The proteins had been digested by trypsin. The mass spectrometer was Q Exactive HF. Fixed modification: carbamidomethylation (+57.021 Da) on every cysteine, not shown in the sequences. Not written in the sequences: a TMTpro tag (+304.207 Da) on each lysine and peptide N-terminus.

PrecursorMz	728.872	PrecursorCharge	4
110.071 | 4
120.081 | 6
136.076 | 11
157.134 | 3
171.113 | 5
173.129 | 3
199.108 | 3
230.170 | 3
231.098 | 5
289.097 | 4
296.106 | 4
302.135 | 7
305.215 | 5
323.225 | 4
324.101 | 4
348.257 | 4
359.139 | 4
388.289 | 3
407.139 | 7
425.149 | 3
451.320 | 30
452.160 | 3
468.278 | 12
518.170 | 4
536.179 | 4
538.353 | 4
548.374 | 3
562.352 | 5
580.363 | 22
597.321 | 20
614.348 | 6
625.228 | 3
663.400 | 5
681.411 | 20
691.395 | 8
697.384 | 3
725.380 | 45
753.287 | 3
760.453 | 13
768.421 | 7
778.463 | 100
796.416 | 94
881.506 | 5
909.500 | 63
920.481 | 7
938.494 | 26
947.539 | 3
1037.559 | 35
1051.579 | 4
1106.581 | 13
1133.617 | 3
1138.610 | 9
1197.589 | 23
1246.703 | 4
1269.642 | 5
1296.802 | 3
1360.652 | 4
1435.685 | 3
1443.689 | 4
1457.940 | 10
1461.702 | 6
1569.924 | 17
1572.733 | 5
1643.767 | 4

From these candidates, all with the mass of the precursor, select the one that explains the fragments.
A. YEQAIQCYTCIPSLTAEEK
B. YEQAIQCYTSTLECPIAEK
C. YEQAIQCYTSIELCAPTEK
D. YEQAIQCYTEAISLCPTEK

D = YEQAIQCYTEAISLCPTEK. b and y ion matches: 12 for A, 11 for B, 13 for C and 16 for D.

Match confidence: 0.99
Labelled peaks: immonium Y at 136.076, internal PT-28 at 171.113, internal PT at 199.108, internal TE at 231.098, internal QC at 289.097, internal CY-28 at 296.106, internal TEA at 302.135, tag ion at 305.215, internal CY at 324.101, internal CPT at 359.139, internal CYT-18 at 407.139, internal CYT at 425.149, y1 at 451.320, internal QCY at 452.160, b1 at 468.278, y2-18 at 562.352, y2 at 580.363, b2 at 597.321, y3-18 at 663.400, y3 at 681.411, a3 at 697.384, b3 at 725.380, y4-18 at 760.453, a4 at 768.421, y4 at 778.463, b4 at 796.416, a5 at 881.506, b5 at 909.500, y5-18 at 920.481, y5 at 938.494, b6 at 1037.559, y6 at 1051.579, y7 at 1138.610, b7 at 1197.589, b8 at 1360.652, b9-18 at 1443.689, b9 at 1461.702, b10-18 at 1572.733, b11-18 at 1643.767